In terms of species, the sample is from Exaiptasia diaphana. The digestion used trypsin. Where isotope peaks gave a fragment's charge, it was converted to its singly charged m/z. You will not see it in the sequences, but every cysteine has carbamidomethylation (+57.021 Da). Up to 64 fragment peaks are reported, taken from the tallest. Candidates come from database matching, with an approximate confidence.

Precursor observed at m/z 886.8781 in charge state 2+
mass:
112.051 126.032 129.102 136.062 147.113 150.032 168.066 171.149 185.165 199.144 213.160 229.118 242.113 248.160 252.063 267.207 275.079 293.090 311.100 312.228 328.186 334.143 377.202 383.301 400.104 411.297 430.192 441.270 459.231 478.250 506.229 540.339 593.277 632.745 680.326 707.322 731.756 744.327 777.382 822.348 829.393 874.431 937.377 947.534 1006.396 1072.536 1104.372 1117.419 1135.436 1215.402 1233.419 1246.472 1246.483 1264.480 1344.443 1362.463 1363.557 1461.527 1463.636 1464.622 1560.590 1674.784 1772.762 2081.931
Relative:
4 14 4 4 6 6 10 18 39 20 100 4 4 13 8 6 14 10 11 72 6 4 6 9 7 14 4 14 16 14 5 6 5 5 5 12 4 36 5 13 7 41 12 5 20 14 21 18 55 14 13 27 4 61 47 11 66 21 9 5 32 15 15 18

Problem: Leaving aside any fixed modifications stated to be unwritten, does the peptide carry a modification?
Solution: Yes, it bears phosphorylation on S7.

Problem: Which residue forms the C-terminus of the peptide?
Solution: K = lysine.

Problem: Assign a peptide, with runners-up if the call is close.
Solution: LVVVEES[+79.9663]DDNDTETK
Est. probability: 0.99

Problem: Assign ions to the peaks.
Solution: 213.160: b2, 312.228: b3, 1363.557: y12-H3PO4, 1264.480: y11-H3PO4, 1135.436: y10-H3PO4, 1344.443: y11-H2O, 185.165: a2, 1560.590: y13, 1104.372: y9, 1461.527: y12, 199.144: VV internal, 1006.396: y9-H3PO4, 171.149: VV-CO internal, 411.297: b4, 478.250: y4, 1215.402: y10-H2O, 1233.419: y10, 248.160: y2, 822.348: y7, 937.377: y8, 707.322: y6, 1362.463: y11, 383.301: a4, 328.186: VVE internal, 377.202: y3, 147.113: y1, 540.339: b5, 593.277: y5, 632.745: y11-H3PO4(2+), 229.118: VE internal, 129.102: y1-H2O

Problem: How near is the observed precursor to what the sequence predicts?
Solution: That is an error of +0.9 ppm, since the calculated m/z is 886.8773.